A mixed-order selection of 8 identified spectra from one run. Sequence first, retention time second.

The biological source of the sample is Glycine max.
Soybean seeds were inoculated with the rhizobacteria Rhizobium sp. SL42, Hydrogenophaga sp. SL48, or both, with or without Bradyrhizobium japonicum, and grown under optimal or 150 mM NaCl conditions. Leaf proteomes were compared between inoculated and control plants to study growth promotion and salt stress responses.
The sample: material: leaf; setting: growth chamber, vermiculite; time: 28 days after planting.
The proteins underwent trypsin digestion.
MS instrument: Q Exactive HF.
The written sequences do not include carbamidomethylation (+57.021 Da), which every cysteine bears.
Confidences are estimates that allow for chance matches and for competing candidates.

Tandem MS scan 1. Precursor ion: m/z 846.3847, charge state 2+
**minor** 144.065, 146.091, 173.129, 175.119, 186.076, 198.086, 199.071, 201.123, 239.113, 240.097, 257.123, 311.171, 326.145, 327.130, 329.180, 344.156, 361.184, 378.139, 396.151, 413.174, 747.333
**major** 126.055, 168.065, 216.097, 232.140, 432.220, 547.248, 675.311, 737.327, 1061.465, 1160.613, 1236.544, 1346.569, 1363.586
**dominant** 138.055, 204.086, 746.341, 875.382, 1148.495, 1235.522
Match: LSQQSSWEAQDAEGR
Assignment confidence: firm, 99%
Annotated peaks: [(1235.522, "y11"), (746.341, "y7"), (1148.495, "y10"), (875.382, "y8"), (1061.465, "y9"), (432.220, "y4"), (232.140, "y2"), (1363.586, "y12"), (547.248, "y5"), (216.097, "internal-SQ"), (675.311, "y6"), (737.327, "y13-H2O++"), (1346.569, "y12-NH3"), (311.171, "b3-H2O"), (257.123, "internal-QQ"), (344.156, "y3-NH3"), (198.086, "internal-SQ-H2O"), (361.184, "y3"), (201.123, "b2"), (175.119, "y1"), (329.180, "b3"), (173.129, "a2")]
RT: 58.3 min

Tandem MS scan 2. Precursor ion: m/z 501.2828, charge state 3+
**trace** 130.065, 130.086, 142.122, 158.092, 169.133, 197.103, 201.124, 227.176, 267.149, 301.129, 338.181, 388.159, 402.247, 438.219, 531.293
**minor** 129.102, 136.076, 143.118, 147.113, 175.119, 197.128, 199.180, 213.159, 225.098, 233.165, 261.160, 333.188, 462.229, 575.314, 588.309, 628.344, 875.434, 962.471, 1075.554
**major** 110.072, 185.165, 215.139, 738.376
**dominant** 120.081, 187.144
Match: TLIVLSHYLETGR
Assignment confidence: firm, 99%
Annotated peaks: [(187.144, "a2"), (185.165, "internal-IV-CO"), (215.139, "b2"), (738.376, "y6"), (110.072, "imm. H"), (213.159, "internal-IV"), (575.314, "y5"), (136.076, "imm. Y"), (962.471, "y8"), (225.098, "internal-SH"), (175.119, "y1"), (1075.554, "y9"), (333.188, "y3"), (875.434, "y7"), (199.180, "internal-LI-CO"), (462.229, "y4"), (197.128, "b2-H2O"), (227.176, "internal-LI"), (388.159, "internal-SHY"), (158.092, "y1-NH3"), (201.124, "internal-LS"), (438.219, "y7++"), (338.181, "internal-LSH"), (301.129, "internal-HY"), (197.103, "internal-SH-CO")]
RT: 103.6 min

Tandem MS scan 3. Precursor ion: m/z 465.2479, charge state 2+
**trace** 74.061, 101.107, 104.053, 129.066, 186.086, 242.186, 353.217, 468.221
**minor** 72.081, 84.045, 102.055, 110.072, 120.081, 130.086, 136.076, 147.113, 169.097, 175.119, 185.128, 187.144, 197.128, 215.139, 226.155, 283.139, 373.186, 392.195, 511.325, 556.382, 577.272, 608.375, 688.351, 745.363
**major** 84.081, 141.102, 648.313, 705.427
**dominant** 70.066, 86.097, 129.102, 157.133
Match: AIPANANMK
Assignment confidence: firm, 99%
Annotated peaks: [(70.066, "imm. P"), (129.102, "y1-H2O"), (86.097, "imm. L/I"), (157.133, "a2"), (84.081, "imm. K-NH3"), (648.313, "y6"), (141.102, "internal-PA-CO"), (147.113, "y1"), (169.097, "internal-PA"), (577.272, "y5"), (373.186, "y7++"), (745.363, "y7"), (130.086, "y1-NH3"), (185.128, "b2"), (283.139, "internal-PAN"), (392.195, "y3"), (104.053, "imm. M"), (468.221, "internal-PANAN"), (186.086, "internal-AN"), (101.107, "imm. K"), (353.217, "b4")]
RT: 44.0 min

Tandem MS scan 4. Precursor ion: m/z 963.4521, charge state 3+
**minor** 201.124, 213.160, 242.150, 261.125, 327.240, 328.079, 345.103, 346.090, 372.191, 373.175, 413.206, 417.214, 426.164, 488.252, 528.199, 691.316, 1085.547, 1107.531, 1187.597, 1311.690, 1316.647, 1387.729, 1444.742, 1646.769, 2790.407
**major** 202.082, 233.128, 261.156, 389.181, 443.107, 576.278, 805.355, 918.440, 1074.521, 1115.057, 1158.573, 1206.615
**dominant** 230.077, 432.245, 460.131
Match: NDDDISPSLDGLSDKEIGVLNDWENK
Assignment confidence: firm, 99%
Annotated peaks: [(460.131, "b4"), (230.077, "b2"), (1074.521, "y9"), (261.156, "y2"), (202.082, "a2"), (576.278, "y4"), (918.440, "y7"), (805.355, "y6"), (443.107, "b4-NH3"), (1158.573, "y21++"), (1115.057, "y20++"), (346.090, "internal-DDD"), (413.206, "internal-DISP"), (345.103, "b3"), (1444.742, "y12"), (328.079, "b3-NH3"), (1187.597, "y10"), (1316.647, "y11"), (201.124, "internal-IS"), (372.191, "y3-H2O"), (213.160, "internal-VL"), (373.175, "y3-NH3")]
RT: 112.9 min

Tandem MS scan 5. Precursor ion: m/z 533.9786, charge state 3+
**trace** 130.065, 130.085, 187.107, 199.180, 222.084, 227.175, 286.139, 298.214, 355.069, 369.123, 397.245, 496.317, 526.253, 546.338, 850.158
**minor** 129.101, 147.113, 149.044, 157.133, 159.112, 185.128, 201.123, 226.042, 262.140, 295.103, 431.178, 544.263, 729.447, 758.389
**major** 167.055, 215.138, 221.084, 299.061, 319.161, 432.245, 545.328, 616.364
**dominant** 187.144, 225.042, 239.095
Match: TILSVEDIIALIGDK
Assignment confidence: firm, 99%
Annotated peaks: [(187.144, "a2"), (616.364, "y6"), (319.161, "y3"), (432.245, "y4"), (215.138, "b2"), (545.328, "y5"), (185.128, "internal-IA"), (729.447, "y7"), (201.123, "internal-LS"), (157.133, "internal-IA-CO"), (262.140, "y2"), (129.101, "y1-H2O"), (147.113, "y1"), (431.178, "internal-SVED"), (758.389, "b7"), (159.112, "internal-SV-CO"), (397.245, "b4-H2O"), (130.085, "y1-NH3"), (187.107, "internal-SV"), (496.317, "b5-H2O"), (227.175, "internal-IL"), (286.139, "internal-IGD"), (298.214, "internal-IIA"), (199.180, "internal-IL-CO")]
RT: 148.6 min

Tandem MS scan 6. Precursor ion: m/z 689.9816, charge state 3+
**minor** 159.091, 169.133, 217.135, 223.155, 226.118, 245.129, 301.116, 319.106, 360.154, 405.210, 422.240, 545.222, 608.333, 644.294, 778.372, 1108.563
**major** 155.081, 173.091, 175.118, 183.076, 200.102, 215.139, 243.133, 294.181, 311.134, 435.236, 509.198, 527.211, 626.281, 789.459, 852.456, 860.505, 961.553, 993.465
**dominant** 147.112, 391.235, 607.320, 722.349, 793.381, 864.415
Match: EAQDTVCSALEAADGGAQFK
Assignment confidence: firm, 99%
Annotated peaks: [(607.320, "y6"), (722.349, "y7"), (793.381, "y8"), (864.415, "y9"), (147.112, "y1"), (311.134, "b3-H2O"), (527.211, "b5-H2O"), (294.181, "y2"), (993.465, "y10"), (243.133, "internal-LE"), (215.139, "internal-LE-CO"), (183.076, "b2-H2O"), (200.102, "internal-AQ"), (626.281, "b6-H2O"), (173.091, "a2"), (405.210, "y3-NH3"), (545.222, "b5"), (301.116, "internal-ADGG"), (422.240, "y3"), (644.294, "b6"), (319.106, "internal-CSA")]
RT: 99.9 min

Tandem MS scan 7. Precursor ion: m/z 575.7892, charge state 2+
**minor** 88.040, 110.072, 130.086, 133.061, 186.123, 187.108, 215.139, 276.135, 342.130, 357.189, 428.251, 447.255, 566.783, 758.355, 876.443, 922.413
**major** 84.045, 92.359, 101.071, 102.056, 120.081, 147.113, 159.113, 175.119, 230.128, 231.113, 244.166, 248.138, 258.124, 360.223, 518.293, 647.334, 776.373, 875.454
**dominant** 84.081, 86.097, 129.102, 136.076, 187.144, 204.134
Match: QFVEEASGVGK
Assignment confidence: firm, 99%
Annotated peaks: [(129.102, "y1-H2O"), (84.081, "imm. K-NH3"), (204.134, "y2"), (120.081, "imm. F"), (147.113, "y1"), (84.045, "imm. E-H2O"), (101.071, "a1"), (776.373, "y8"), (248.138, "a2"), (102.056, "imm. E"), (360.223, "y4"), (647.334, "y7"), (518.293, "y6"), (258.124, "b2-H2O"), (875.454, "y9"), (566.783, "prec-H2O++"), (187.108, "y2-NH3"), (447.255, "y5"), (357.189, "b3-H2O"), (130.086, "y1-NH3"), (186.123, "y2-H2O"), (758.355, "y8-H2O"), (276.135, "b2")]
RT: 56.8 min

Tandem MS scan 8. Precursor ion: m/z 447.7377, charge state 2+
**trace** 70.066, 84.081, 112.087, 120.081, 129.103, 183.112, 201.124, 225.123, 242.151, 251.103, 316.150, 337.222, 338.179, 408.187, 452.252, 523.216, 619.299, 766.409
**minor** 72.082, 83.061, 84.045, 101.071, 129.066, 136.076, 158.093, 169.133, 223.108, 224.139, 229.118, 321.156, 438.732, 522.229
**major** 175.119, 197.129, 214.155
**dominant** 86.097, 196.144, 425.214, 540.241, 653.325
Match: QILDSYR
Assignment confidence: firm, 99%
Annotated peaks: [(86.097, "imm. L/I"), (425.214, "y3"), (653.325, "y5"), (540.241, "y4"), (214.155, "a2"), (175.119, "y1"), (224.139, "b2-H2O"), (438.732, "prec-H2O++"), (84.045, "imm. Q-NH3"), (136.076, "imm. Y"), (321.156, "y2-NH3"), (158.093, "y1-NH3"), (229.118, "internal-LD"), (101.071, "a1"), (223.108, "internal-SY-CO"), (522.229, "y4-H2O"), (338.179, "y2"), (201.124, "internal-LD-CO"), (242.151, "b2"), (225.123, "b2-NH3"), (452.252, "b4-H2O"), (408.187, "y3-NH3"), (523.216, "y4-NH3"), (337.222, "b3-H2O"), (112.087, "imm. R-NH3"), (316.150, "internal-LDS"), (251.103, "internal-SY"), (766.409, "y6")]
RT: 58.1 min